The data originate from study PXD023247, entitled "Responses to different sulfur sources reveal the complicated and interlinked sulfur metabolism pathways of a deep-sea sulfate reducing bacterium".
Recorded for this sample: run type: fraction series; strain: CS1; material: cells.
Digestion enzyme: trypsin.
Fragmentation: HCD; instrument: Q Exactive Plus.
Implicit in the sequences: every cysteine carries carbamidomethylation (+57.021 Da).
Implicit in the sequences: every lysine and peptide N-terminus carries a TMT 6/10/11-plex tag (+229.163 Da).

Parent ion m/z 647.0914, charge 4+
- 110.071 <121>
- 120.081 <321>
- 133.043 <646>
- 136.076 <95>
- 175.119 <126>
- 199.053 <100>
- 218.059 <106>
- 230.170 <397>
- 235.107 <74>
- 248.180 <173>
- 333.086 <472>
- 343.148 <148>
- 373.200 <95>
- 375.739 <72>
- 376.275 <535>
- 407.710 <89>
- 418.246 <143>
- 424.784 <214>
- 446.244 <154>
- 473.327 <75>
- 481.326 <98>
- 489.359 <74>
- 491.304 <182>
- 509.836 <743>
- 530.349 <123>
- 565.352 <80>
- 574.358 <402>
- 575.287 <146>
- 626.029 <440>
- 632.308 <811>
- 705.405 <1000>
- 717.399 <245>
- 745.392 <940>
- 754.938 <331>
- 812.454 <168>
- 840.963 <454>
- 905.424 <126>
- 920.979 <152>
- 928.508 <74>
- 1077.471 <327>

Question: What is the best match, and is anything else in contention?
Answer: TDEGLCGDVDFEGLKDK
ID confidence: confident, 99%

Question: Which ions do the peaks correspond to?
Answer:
705.405,y8++
745.392,b5
632.308,b4
509.836,y5++
133.043,Imm-C(cam)
376.275,y1
333.086,internal CGD
840.963,y11++
574.358,y6++
230.170,tag ion
754.938,y9++
1077.471,b8
120.081,Imm-F
717.399,a5
424.784,y3++
491.304,y2
812.454,y10++
446.244,b2
920.979,y12++
575.287,b3
418.246,a2
905.424,b6
218.059,internal CG
481.326,y4++
565.352,y6-H2O++

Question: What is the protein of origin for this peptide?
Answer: Bifunctional protein FolD (folD, A0ABX6NIS6), residues 237 to 253.